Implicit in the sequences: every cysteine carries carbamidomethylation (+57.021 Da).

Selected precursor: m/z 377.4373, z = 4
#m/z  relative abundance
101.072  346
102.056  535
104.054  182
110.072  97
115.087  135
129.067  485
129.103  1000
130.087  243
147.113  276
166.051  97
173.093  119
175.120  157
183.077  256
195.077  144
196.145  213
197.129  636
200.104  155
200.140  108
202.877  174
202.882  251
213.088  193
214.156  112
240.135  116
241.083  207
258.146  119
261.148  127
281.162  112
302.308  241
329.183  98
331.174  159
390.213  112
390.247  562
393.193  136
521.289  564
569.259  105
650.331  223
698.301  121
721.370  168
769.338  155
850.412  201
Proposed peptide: AQEEAKEAEMSRK (confidence 0.99)
Modifications: none | Formula: C60H103N19O24S | Mass error: +3.8 ppm | Backbone bonds with an ion: 7 of 12 | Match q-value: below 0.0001 | From protein: DnaJ homolog subfamily C member 9 (DNAJC9, A0A3Q1NAY5) | Species: Bos taurus | Observed mass: 1505.720 Da | Order not shown by the fragments: A1-Q2, E3-K6, S11-R12
Ions assigned:
* 129.103 = y1-H2O
* 521.289 = y4
* 390.247 = y3
* 102.056 = imm. E
* 101.072 = imm. Q
* 147.113 = y1
* 183.077 = b2-NH3
* 130.087 = y1-NH3
* 650.331 = y5
* 850.412 = y7
* 104.054 = imm. M
* 721.370 = y6
* 769.338 = b7-NH3
* 200.104 = b2
* 261.148 = y4++
* 329.183 = internal EAK

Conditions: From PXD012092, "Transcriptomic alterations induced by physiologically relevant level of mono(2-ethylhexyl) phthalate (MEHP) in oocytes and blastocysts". The sample derives from Bos taurus. Conditions of this sample: material: in vitro matured oocytes (pool of 200). The proteins had been digested by trypsin. Which instrument? Q Exactive.